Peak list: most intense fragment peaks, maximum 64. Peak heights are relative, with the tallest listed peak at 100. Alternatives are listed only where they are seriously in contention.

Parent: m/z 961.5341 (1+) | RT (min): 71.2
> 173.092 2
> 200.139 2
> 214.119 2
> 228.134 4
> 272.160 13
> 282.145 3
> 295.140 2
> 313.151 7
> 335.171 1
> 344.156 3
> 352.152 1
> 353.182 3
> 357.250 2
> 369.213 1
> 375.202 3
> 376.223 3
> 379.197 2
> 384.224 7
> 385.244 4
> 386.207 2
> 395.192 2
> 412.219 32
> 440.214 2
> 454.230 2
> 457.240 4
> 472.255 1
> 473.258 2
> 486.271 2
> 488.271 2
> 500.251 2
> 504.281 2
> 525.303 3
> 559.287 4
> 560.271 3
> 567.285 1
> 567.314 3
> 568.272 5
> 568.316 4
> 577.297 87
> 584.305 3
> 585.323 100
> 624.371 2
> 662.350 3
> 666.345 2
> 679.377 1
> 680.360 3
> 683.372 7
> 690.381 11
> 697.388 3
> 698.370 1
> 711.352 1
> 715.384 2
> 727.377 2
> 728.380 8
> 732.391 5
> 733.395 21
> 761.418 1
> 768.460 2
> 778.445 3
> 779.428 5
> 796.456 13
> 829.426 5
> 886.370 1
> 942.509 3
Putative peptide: TAVIPTNVF, 99%
Chemical formula: C45H72N10O13
Theoretical neutral mass: 960.5280 Da
Bond coverage: 6 of 8
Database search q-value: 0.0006
Source protein: GDP-L-fucose synthase (GFUS, Q13630)
Measured neutral mass: 960.527 Da
Order not fixed by the main ion series: T1-A2, P5-T6
Assigned peaks: 577.297 -> y5; 412.219 -> int(PTNV); 796.456 -> b8; 272.160 -> b3; 690.381 -> y6; 313.151 -> int(PTN); 779.428 -> b8-NH3; 385.244 -> b4; 559.287 -> y5-H2O; 680.360 -> b7-NH3; 778.445 -> b8-H2O; 697.388 -> b7; 560.271 -> y5-NH3; 357.250 -> a4; 173.092 -> b2; 379.197 -> y3; 295.140 -> int(PTN-H2O); 768.460 -> a8; 679.377 -> b7-H2O

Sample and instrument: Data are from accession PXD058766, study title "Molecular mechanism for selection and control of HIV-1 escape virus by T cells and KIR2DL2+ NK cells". Organisms in this study: Homo sapiens and Human immunodeficiency virus 1. Conditions of this sample: strain: CD4.221-C*12:02; material: B lymphoblastoid cells; treatment: HIV-1 NL4-3 PolV472A infection; genotype: virus Pol V472A mutant; time: 3 days post infection; extract: HLA class I peptides (W6/32 immunoprecipitation); fraction: odd fraction pool. Was there a digestion step? No, the peptides were measured without protease treatment. MS used: Q Exactive HF.